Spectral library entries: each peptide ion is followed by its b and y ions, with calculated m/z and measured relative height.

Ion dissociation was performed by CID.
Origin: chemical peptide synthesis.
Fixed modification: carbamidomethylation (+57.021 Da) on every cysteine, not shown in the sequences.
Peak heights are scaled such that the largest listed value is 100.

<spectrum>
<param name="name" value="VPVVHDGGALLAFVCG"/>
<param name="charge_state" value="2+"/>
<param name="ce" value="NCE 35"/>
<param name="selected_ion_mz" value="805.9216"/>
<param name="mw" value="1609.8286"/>
<moz>1511.767 1414.715 1375.773 1315.646 1276.705 1216.578 1129.636 1079.519 1058.599 964.492 945.515 907.471 850.449 832.431 779.412 768.406 761.394 756.387 704.373 688.390 666.328 658.327 647.351 638.856 608.793 565.322 553.244 532.324 529.803 482.207 473.261 395.265 381.201 335.138 296.197 236.070</moz>
<relInt>1 1 86 4 66 4 86 3 70 1 31 1 1 14 8 45 4 6 2 54 17 1 5 100 1 23 21 5 4 22 1 2 1 23 3 18</relInt>
<annotation>"y15+" "y14+" "b14+" "y13+" "b13+" "y12+" "b12+" "y11+" "b11+" "y10+" "b10+" "y9+" "y8+" "b9+" "y7+" "b15++" "b8+" "y15++" "b7+" "b14++" "y6+" "y13++" "b6+" "b13++" "y12++" "b12++" "y5+" "b5+" "b11++" "y4+" "b10++" "b4+" "b8++" "y3+" "b3+" "y2+"</annotation>
</spectrum>

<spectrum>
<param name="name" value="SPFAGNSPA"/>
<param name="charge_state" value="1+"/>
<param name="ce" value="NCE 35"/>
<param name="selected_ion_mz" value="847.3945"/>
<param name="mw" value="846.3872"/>
<moz>760.362 758.347 663.310 661.294 574.262 516.241 460.219 445.204 403.198 388.183 332.160 274.140</moz>
<relInt>2 4 12 100 24 25 10 2 9 1 4 1</relInt>
<annotation>"y8+" "b8+" "y7+" "b7+" "b6+" "y6+" "b5+" "y5+" "b4+" "y4+" "b3+" "y3+"</annotation>
</spectrum>

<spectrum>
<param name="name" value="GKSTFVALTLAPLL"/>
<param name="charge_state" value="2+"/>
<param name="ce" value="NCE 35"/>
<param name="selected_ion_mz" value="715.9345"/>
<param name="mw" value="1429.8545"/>
<moz>1299.767 1245.745 1186.683 1158.713 1089.630 1057.666 1018.593 910.597 905.509 811.529 804.461 740.492 691.377 687.424 650.387 627.408 620.340 593.845 545.319 526.360 521.272 509.800 453.258 413.276 374.203 346.192 342.239 273.156 245.186</moz>
<relInt>1 1 1 1 100 1 20 5 10 11 37 8 12 3 11 23 19 7 1 4 3 1 1 14 1 1 55 1 2</relInt>
<annotation>"b13+" "y12+" "b12+" "y11+" "b11+" "y10+" "b10+" "y9+" "b9+" "y8+" "b8+" "y7+" "b7+" "y13++" "b13++" "y6+" "b6+" "b12++" "b11++" "y5+" "b5+" "b10++" "b9++" "y4+" "b4+" "b7++" "y3+" "b3+" "y2+"</annotation>
</spectrum>

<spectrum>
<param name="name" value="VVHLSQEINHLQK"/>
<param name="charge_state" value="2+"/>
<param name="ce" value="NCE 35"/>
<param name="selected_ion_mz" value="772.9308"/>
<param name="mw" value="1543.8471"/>
<moz>1398.749 1346.718 1270.690 1209.659 1157.606 1096.575 1020.547 1009.543 906.504 881.484 793.420 752.441 723.397 699.878 673.862 664.378 639.357 635.849 605.333 579.307 548.791 536.319 525.314 510.777 505.275 449.287 441.246 397.214 388.255 336.203 332.692 275.171</moz>
<relInt>4 5 23 35 15 83 13 15 20 19 16 18 10 39 100 20 21 11 6 8 1 9 11 1 1 17 1 1 7 32 1 3</relInt>
<annotation>"b12+" "y11+" "b11+" "y10+" "b10+" "y9+" "b9+" "y8+" "b8+" "y7+" "b7+" "y6+" "y12++" "b12++" "y11++" "b6+" "y5+" "b11++" "y10++" "b10++" "y9++" "b5+" "y4+" "b9++" "y8++" "b4+" "y7++" "b7++" "y3+" "b3+" "b6++" "y2+"</annotation>
</spectrum>

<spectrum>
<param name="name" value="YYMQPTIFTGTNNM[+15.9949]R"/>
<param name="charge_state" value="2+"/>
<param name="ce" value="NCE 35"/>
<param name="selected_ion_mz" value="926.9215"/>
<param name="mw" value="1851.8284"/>
<moz>1678.724 1531.689 1526.709 1417.646 1395.669 1303.603 1267.610 1202.555 1170.557 1145.534 1069.510 1044.486 956.425 897.417 845.390 809.357 784.333 763.858 708.309 698.338 683.286 651.288 634.309 586.233 550.240 535.258 458.174 436.197 405.182 327.134 322.154</moz>
<relInt>1 1 1 1 5 1 100 1 5 6 9 9 59 32 3 26 4 19 18 13 1 3 14 19 4 1 6 2 1 12 1</relInt>
<annotation>"b14+" "b13+" "y13+" "b12+" "y12+" "b11+" "y11+" "b10+" "y10+" "b9+" "y9+" "b8+" "y8+" "b7+" "y14++" "y7+" "b6+" "y13++" "y6+" "y12++" "b5+" "y5+" "y11++" "b4+" "y4+" "y9++" "b3+" "y3+" "y7++" "b2+" "y2+"</annotation>
</spectrum>

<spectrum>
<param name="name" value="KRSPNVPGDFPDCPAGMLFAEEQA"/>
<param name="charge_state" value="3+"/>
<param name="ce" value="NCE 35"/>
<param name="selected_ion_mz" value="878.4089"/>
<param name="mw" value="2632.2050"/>
<moz>1951.820 1854.767 1682.719 1638.769 1535.651 1470.679 1438.598 1323.571 1310.649 1272.586 1208.557 1195.622 1163.540 1144.035 1098.569 1079.514 1066.487 1043.995 995.450 970.461 951.501 938.429 913.919 836.474 819.888 807.388 784.370 779.452 735.843 694.304 682.399 655.828 598.315 583.331 549.788 547.236 476.254 476.199 469.288 390.230 372.235 347.156 341.703 285.203</moz>
<relInt>1 1 3 1 7 1 2 6 3 3 41 3 11 100 10 79 4 76 10 59 6 4 39 11 33 23 21 12 38 13 45 21 6 7 25 10 20 20 2 6 2 3 17 1</relInt>
<annotation>"y18+" "y17+" "y15+" "b15+" "y14+" "b13+" "y13+" "y12+" "b12+" "b23++" "b22++" "b11+" "y11+" "b21++" "b10+" "b20++" "y10+" "b19++" "y9+" "b18++" "b9+" "y8+" "b17++" "b8+" "b15++" "y7+" "b14++" "b7+" "b13++" "y6+" "b6+" "b12++" "b11++" "b5+" "b10++" "y5+" "b9++" "y4+" "b4+" "b7++" "b3+" "y3+" "b6++" "b2+"</annotation>
</spectrum>

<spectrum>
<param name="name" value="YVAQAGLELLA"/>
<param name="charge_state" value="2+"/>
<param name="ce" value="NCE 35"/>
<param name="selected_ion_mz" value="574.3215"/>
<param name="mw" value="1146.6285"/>
<moz>1058.588 984.572 945.504 885.504 832.420 814.467 703.377 686.408 615.371 590.293 558.350 533.272 462.235 445.266 334.176 316.223 263.139 203.139</moz>
<relInt>5 1 100 2 43 13 60 27 12 6 24 19 19 44 7 15 6 10</relInt>
<annotation>"b10+" "y10+" "b9+" "y9+" "b8+" "y8+" "b7+" "y7+" "y6+" "b6+" "y5+" "b5+" "b4+" "y4+" "b3+" "y3+" "b2+" "y2+"</annotation>
</spectrum>